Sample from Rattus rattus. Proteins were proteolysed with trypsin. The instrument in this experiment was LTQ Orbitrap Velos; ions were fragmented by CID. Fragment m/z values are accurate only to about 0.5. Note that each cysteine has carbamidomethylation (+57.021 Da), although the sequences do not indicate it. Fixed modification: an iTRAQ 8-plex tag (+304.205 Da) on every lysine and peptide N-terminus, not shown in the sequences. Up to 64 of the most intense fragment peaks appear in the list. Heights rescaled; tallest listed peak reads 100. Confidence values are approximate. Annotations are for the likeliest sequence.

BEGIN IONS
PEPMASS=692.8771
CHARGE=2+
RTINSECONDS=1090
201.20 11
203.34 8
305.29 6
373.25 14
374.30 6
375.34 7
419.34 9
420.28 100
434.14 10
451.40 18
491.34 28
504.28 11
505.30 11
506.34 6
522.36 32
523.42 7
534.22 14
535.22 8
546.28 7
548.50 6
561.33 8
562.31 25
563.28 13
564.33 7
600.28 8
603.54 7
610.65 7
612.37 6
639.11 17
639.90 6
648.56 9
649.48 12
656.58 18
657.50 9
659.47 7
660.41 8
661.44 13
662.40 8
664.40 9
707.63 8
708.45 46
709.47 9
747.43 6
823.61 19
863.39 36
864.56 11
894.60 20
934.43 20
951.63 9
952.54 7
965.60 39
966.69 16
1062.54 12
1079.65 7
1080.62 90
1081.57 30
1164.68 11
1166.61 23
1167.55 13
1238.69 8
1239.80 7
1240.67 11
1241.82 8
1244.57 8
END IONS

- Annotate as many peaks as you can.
  451.40 -> y1 +K; 522.36 -> y2 +A; 708.45 -> y4 +GE; 823.61 -> y5 +D; 894.60 -> y6 +A; 965.60 -> y7 +A; 420.28 -> b1 +D; 491.34 -> b2 +A; 562.31 -> b3 +A; 863.39 -> b6 +DGE; 934.43 -> b7 +A; 505.30 -> y2-NH3; 659.47 -> b4-H2O; 534.22 -> a3; 523.42 -> y2 13C; 709.47 -> y4 13C; 864.56 -> b6 13C; 966.69 -> y7 13C

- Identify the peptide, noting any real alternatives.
  DAADGEAK (confidence 0.99)

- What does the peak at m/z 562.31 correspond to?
  At m/z 562.31: b3, corresponding to the first 3 residues (DAA), charge 1+.

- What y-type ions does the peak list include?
  y1, y2, y4, y5, y6 and y7.

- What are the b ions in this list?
  b1, b2, b3, b6 and b7.

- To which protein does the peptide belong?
  Brain acid soluble protein 1 (Basp1, Q05175, Rattus norvegicus), residues 61 to 68.